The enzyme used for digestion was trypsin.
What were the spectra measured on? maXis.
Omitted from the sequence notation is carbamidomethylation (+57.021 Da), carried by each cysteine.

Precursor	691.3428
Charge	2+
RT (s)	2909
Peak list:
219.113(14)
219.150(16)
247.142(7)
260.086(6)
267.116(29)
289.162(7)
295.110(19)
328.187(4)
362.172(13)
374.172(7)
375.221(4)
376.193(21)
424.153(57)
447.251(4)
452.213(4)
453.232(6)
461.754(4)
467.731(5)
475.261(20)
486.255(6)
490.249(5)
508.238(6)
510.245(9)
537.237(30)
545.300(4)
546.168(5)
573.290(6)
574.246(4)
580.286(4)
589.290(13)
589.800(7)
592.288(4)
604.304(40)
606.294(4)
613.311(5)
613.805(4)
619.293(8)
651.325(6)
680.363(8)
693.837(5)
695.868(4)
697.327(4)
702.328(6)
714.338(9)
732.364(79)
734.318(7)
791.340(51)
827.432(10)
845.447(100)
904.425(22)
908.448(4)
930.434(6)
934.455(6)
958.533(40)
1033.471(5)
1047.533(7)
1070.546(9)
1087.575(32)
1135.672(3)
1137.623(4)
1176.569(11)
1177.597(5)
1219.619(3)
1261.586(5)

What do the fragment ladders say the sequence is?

Precursor (2+) at m/z 691.3428: neutral mass 1380.671 Da.

y ladder (C-terminus first), start = water + proton (19.018):
y2 289.162: +270.144 = a gap that may be N + R (this step gives no order)
y3 376.193: +87.031 = S
y4 475.261: +99.068 = V
y5 604.304: +129.043 = E
y6 732.364: +128.060 = Q
y7 845.447: +113.083 = L/I
y8 958.533: +113.086 = L/I
y9 1087.575: +129.042 = E
From the last y ion to the intact peptide (MH+): 294.10 = a gap that may be F + M(+15.99), or M + Y (this step gives no order)

b ladder, starting at 1.007 for a proton, read from the N-terminus:
b2 295.110: +294.103 = a gap that may be F + M(+15.99), or M + Y (this step gives no order)
b3 424.153: +129.043 = E
b4 537.237: +113.084 = L/I

Together the steps give <294.103>ELLQEVS<270.144>, with each open stretch written as its mass. Mass does not tell L from I, so L stands for either.

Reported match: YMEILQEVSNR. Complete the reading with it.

YM accounts for the 294.103 gap (calc. 294.104).
NR accounts for the 270.144 gap (calc. 270.144).
Its calculated mass is 1380.671 Da, and the precursor gives 1380.671.

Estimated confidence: very high
Identified fragments: 289.162 [y2 +NR], 376.193 [y3 +S], 475.261 [y4 +V], 604.304 [y5 +E], 732.364 [y6 +Q], 845.447 [y7 +L], 958.533 [y8 +I], 1087.575 [y9 +E], 295.110 [b2 +YM], 424.153 [b3 +E], 537.237 [b4 +I], 827.432 [y7-H2O], 1070.546 [y9-NH3], 267.116 [a2], 374.172 [int MEI]